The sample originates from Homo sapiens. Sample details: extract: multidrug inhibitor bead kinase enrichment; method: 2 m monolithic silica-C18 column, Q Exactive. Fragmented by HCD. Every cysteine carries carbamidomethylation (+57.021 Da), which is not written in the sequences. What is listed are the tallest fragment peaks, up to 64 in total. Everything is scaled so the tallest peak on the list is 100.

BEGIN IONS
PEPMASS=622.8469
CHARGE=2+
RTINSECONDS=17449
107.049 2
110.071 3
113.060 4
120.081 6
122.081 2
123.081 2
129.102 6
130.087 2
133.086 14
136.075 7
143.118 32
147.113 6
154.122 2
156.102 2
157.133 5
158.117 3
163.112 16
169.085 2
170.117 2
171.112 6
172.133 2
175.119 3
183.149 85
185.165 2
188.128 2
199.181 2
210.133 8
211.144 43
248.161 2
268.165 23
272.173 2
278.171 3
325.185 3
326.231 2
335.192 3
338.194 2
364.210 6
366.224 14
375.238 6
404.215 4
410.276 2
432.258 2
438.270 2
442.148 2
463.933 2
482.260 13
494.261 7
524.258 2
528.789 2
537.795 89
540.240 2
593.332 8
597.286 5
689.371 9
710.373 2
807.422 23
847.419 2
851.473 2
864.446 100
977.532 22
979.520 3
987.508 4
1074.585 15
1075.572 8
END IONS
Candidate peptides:
1. GIPLGPLDFSTK (99%)
Mods: none | Formula: C58H93N13O17 | Bonds covered: 10 of 11 | From protein: Serine/threonine-protein kinase VRK2 (VRK2, Q86Y07) | Residues: 317-328 | Taxon: Homo sapiens | Neutral mass: 1243.679 Da | Stretches of unproven order: G1-I2
Peak identities:
147.113 → y1
248.161 → y2
335.192 → y3
482.260 → y4
597.286 → y5
710.373 → y6
807.422 → y7
404.215 → y7²⁺
864.446 → y8
977.532 → y9
1074.585 → y10
537.795 → y10²⁺
171.112 → b2
268.165 → b3
438.270 → b5
129.102 → y1-H2O
130.087 → y1-NH3
847.419 → y8-NH3
528.789 → y10-H2O²⁺
979.520 → b10-H2O
143.118 → a2
410.276 → a5
183.149 → internal IP-CO
211.144 → internal IP
593.332 → internal PLGPLD
120.081 → immonium F